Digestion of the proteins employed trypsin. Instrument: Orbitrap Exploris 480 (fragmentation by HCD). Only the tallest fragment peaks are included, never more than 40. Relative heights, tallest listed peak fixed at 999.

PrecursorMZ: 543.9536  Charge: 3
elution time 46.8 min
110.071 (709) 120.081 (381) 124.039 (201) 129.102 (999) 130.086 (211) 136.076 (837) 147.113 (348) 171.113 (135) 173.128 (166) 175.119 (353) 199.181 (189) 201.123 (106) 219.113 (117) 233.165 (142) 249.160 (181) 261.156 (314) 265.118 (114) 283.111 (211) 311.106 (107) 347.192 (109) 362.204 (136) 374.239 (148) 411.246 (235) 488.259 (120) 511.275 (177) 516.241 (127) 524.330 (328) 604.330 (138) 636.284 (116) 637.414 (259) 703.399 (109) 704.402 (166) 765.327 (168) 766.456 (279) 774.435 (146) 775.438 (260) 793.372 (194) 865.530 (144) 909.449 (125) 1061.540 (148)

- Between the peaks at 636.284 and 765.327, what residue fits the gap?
  A difference of 129.043 is observed; it matches glutamate (E), residue mass 129.043.

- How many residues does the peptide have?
  The peptide is 14 residues long.

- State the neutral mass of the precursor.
  Multiplying (m/z − 1.00728) by 3 gives a neutral mass of 1628.839 Da.

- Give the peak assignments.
  175.119  y1
411.246  y3
524.330  y4
637.414  y5
766.456  y6
865.530  y7
636.284  b6
765.327  b7
110.071  imm(H)

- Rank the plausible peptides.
  AQHNNAEVEIIHVR
Conf.: confident, 99%

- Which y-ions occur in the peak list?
  y1, y3, y4, y5, y6 and y7.

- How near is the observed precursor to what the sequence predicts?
  A theoretical m/z of 543.9534 puts the error at +0.4 ppm.